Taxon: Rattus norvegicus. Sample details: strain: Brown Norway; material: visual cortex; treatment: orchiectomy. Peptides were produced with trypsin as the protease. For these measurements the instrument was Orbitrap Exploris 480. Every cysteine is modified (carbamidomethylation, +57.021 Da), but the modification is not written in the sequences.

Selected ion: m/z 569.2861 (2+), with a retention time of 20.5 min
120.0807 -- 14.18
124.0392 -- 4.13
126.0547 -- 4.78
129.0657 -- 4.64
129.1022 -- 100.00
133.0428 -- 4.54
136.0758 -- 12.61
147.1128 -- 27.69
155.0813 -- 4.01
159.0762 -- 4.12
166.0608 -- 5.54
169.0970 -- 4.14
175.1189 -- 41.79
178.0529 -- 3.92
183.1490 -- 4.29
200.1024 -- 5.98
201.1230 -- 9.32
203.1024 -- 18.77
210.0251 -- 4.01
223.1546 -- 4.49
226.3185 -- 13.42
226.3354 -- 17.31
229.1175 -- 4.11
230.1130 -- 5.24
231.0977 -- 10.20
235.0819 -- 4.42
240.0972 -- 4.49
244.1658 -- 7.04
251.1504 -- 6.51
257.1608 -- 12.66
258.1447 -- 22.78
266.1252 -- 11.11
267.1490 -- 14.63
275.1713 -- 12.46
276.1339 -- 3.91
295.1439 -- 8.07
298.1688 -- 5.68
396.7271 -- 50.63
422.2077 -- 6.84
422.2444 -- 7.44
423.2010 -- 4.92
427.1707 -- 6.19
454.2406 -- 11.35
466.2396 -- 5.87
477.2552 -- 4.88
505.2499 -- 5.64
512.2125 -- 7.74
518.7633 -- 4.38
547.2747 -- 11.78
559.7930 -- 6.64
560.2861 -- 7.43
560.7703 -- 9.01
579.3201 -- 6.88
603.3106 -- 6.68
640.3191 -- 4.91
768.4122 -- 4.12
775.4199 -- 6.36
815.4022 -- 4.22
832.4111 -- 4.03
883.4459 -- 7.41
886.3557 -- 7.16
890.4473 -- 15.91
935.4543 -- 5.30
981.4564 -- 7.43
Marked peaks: y1 +R (175.12) | y3 +YQ (466.24) | y4 +I (579.32) | y6^2 +GR (396.73) | y7^2 +D (454.24) | y8^2 +E (518.76) | b2 +TE (231.10) | y6-NH3 (775.42) | y7-NH3 (890.45) | a2 (203.10) | prec-H2O^2 (560.29) | prec-NH3^2 (560.77) | immonium Y (136.08)
Plausible peptides:
  TEDGRIYQR (99%)
PTMs: none
Chemical formula: C47H76N16O17
Mass error: +0.2 ppm
Bond coverage: 6 of 8
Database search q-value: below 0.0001
Protein's organism: Rattus norvegicus
Precursor neutral mass: 1136.558 Da
Residues whose order the peaks leave open: G4-R5, Y7-Q8